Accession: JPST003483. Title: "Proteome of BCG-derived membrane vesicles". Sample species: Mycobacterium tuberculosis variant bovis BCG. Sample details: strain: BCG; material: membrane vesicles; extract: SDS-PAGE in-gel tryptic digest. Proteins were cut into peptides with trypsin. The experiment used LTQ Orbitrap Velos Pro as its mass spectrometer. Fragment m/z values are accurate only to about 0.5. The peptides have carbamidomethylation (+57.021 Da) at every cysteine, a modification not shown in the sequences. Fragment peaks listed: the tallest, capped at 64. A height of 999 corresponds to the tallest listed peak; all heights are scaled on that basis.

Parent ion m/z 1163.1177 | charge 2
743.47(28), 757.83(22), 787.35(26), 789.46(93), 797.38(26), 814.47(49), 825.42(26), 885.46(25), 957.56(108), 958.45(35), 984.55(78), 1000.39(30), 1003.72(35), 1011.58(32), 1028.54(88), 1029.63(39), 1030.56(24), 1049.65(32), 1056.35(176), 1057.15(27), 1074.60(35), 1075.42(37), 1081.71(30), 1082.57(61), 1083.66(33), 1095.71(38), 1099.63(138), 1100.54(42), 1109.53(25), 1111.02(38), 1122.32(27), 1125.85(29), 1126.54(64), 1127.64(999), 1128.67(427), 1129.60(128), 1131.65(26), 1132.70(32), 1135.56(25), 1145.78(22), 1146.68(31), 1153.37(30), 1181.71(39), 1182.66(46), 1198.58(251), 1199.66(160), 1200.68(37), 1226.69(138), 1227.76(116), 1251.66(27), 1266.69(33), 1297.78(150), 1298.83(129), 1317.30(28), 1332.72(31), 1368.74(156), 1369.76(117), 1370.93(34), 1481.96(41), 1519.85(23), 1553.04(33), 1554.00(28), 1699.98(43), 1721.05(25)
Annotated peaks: 789.46 (y7) | 1030.56 (y9) | 1127.64 (y10) | 1226.69 (y11) | 1297.78 (y12) | 1368.74 (y13) | 1481.96 (y14) | 1553.04 (y15) | 1699.98 (y16) | 1056.35 (y20²⁺) | 957.56 (b9) | 1028.54 (b10) | 1099.63 (b11) | 1198.58 (b12) | 1721.05 (b17) | 1011.58 (b10-NH3) | 1082.57 (b11-NH3) | 1181.71 (b12-NH3) | 1519.85 (b15-NH3) | 958.45 (b9 isotope) | 1029.63 (b10 isotope) | 1083.66 (b11-NH3 isotope) | 1100.54 (b11 isotope) | 1128.67 (y10 isotope) | 1199.66 (b12 isotope) | 1227.76 (y11 isotope) | 1298.83 (y12 isotope) | 1369.76 (y13 isotope) | 1554.00 (y15 isotope)
ID: VDPTNVM[+15.9949]ALAAVPLQALDDLSR (0.99)
Modified residues: oxidation on M7; Error: +7.0 ppm; Bonds covered: 11 of 21; Taxon: Mycobacterium tuberculosis; Stretches of unproven order: V1-D2, P3-V6, L14-Q15, A16-L17, D18-R22